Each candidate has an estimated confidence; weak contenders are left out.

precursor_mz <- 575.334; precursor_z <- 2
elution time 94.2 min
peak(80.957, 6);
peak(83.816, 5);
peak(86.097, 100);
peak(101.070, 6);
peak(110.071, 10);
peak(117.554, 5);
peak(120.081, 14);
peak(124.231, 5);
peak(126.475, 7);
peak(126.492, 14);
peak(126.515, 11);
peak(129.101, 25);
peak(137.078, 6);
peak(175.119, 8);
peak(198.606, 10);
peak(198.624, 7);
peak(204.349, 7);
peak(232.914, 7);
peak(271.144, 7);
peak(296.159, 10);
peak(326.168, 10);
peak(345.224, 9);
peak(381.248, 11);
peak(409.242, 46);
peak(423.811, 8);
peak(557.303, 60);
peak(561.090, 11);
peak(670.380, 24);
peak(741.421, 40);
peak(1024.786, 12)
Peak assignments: y1 = 175.119, y3 = 345.224, y5 = 557.303, y6 = 670.380, y7 = 741.421, b3 = 296.159, b4 = 409.242, a4 = 381.248, LPD internal = 326.168, immonium L/I = 86.097, immonium Q = 101.070
Best match: (-17.03)-QAILALPDIGR
Estimated probability: 0.99
PTMs: cyclisation to pyroglutamate on the N-terminus; Molecular formula: C52H88N14O15; Share of listed intensity explained: 65%; Measured neutral mass: 1148.653 Da; Order not shown by the fragments: Q1-I3, P7-D8, I9-G10

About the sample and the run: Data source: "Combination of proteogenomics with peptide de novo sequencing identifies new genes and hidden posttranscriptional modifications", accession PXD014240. In terms of species, the sample is from Sordaria macrospora. Recorded for this sample: strain: R19027 (wild type); genotype: wild type; genome: PRJNA391581; material: mycelium; time: 7 days; medium: BMM liquid medium; method: trypsin digestion, pH 8. Protease: trypsin.